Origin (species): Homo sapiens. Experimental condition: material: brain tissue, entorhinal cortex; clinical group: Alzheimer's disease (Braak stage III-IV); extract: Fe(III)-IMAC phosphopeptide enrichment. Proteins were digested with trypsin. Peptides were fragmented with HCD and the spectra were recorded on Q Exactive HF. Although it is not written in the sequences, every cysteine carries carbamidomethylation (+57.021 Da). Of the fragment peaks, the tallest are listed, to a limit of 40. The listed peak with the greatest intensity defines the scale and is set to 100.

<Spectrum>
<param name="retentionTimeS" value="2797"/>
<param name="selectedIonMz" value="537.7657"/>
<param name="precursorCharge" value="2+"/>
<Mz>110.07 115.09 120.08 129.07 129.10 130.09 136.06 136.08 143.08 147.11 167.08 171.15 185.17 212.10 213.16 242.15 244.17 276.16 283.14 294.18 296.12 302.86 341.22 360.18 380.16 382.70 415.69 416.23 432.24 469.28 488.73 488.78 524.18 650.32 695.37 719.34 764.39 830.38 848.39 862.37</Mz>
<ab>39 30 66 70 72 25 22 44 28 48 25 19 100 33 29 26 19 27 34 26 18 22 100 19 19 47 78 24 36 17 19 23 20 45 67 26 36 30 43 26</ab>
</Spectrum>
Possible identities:
  LVS(ph)PEQPPK (0.99)
Mods: phosphorylation on S3
Formula: C45H76N11O17P
Calculated monoisotopic mass: 1073.5158 Da
Stretches of unproven order: L1-V2, P4-E5
Fragment ions: y1-H2O 129.10, y1-NH3 130.09, y1 147.11, a2 185.17, b2 213.16, y2 244.17, y3 341.22, b3 380.16, y7-H3PO4++ 382.70, y8-H3PO4++ 432.24, y4 469.28, p-H3PO4++ 488.78, y6 695.37, y7-H3PO4 764.39, y7 862.37